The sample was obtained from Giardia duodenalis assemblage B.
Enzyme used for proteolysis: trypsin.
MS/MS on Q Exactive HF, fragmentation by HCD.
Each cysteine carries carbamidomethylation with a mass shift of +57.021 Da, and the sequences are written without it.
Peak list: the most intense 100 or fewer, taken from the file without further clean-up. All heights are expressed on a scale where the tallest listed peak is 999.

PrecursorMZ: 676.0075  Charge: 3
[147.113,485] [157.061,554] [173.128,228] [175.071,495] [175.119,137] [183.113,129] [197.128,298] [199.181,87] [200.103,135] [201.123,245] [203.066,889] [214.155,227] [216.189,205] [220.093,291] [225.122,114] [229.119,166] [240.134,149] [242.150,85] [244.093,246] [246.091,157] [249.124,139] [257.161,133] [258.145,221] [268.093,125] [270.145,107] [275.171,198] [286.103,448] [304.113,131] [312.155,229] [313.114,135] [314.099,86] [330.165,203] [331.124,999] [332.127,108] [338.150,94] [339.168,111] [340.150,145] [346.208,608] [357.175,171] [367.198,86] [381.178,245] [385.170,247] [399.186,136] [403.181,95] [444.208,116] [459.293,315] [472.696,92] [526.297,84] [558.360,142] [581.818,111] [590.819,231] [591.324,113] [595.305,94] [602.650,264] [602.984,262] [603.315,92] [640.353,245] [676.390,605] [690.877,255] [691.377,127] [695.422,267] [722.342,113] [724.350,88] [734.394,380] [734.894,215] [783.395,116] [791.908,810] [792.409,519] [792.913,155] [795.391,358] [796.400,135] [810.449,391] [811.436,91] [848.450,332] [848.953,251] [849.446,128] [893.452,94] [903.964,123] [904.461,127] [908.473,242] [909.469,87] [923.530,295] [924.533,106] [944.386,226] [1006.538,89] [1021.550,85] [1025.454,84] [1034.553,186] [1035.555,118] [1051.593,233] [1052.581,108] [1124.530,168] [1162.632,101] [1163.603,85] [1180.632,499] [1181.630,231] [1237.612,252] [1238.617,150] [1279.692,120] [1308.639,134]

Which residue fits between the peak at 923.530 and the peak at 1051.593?
Gap: 128.063 | Match: glutamine (Q) | Residue mass: 128.059

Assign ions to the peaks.
147.113 → y1 +K
275.171 → y2 +Q
346.208 → y3 +A
459.293 → y4 +I
558.360 → y5 +V
695.422 → y6 +H
810.449 → y7 +D
923.530 → y8 +L
1051.593 → y9 +Q
526.297 → y9^2
1180.632 → y10 +E
590.819 → y10^2
1279.692 → y11 +V
640.353 → y11^2
690.877 → y12^2 +T
734.394 → y13^2 +S
791.908 → y14^2 +D
848.450 → y15^2 +I
203.066 → b2 +SD
331.124 → b3 +Q
444.208 → b4 +I
257.161 → y2-H2O
258.145 → y2-NH3
1034.553 → y9-NH3
1162.632 → y10-H2O
1163.603 → y10-NH3
581.818 → y10-H2O^2
783.395 → y14-NH3^2
903.964 → y16-NH3^2
313.114 → b3-H2O
314.099 → b3-NH3
175.071 → a2
173.128 → TV-CO internal
183.113 → TV-H2O internal
200.103 → AQ internal
201.123 → TV internal
214.155 → QI-CO internal
229.119 → ID internal
242.150 → QI internal
244.093 → DQ internal
286.103 → DST-H2O internal
304.113 → DST internal
312.155 → TVE-H2O internal
330.165 → TVE internal
357.175 → DQI internal
403.181 → DSTV internal
332.127 → b3 M+1
591.324 → y10^2 M+1
691.377 → y12^2 M+1
734.894 → y13^2 M+1
792.409 → y14^2 M+1
792.913 → y14^2 M+2
848.953 → y15^2 M+1
904.461 → y16-NH3^2 M+1
924.533 → y8 M+1
1035.555 → y9-NH3 M+1
1181.630 → y10 M+1

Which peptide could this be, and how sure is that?
SDQIDSTVEQLDHVIAQK
Match probability: 0.99

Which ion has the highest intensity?
m/z: 331.124 | Ion: b3 | Description: the first 3 residues (SDQ), charge 1+

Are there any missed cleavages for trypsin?
There are none.

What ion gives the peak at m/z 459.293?
Ion: y4. m/z: 459.293. Corresponds to the last 4 residues (IAQK), charge 1+.